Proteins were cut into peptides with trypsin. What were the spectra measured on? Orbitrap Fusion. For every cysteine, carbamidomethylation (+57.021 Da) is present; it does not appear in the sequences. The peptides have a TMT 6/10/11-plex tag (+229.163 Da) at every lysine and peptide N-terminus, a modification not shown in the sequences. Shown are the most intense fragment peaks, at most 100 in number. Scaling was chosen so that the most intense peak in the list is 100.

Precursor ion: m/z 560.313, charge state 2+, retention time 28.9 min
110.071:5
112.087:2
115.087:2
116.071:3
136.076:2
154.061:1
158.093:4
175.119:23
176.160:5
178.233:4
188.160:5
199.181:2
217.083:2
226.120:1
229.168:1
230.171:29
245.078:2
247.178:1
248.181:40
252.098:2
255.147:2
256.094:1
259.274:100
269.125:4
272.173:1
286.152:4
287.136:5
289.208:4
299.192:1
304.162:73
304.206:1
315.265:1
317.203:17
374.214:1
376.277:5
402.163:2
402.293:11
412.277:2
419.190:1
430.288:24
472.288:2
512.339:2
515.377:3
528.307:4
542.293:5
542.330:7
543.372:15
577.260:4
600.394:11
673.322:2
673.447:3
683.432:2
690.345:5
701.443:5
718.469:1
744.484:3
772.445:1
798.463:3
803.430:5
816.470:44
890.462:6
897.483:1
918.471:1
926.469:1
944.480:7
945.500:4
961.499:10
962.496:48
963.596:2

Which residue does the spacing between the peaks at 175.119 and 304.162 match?
The gap equals 129.043 and corresponds to glutamate (E), which has a residue mass of 129.043.

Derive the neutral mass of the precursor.
The expression (m/z − 1.00728) × 2 evaluates to 1118.611 Da.

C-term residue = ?
Arginine, i.e. R.

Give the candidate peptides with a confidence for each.
  SIIGTDER | 99%

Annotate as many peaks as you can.
112.09: Imm-R-NH3
158.09: y1-NH3+
175.12: y1+
217.08: internal-TD
230.17: tag ion
245.08: internal-DE
286.15: y2-H2O+
287.14: y2-NH3+
289.21: a1+
304.16: y2+
317.20: b1+
402.16: y3-NH3+
402.29: a2+
412.28: b2-H2O+
419.19: y3+
430.29: b2+
515.38: a3+
543.37: b3+
577.26: y5+
600.39: b4+
673.32: y6-NH3+
673.45: a5+
683.43: b5-H2O+
690.35: y6+
701.44: b5+
798.46: b6-H2O+
803.43: y7+
816.47: b6+

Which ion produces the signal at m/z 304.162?
The signal at m/z 304.162 corresponds to y2+, namely the last 2 residues (ER), charge 1+.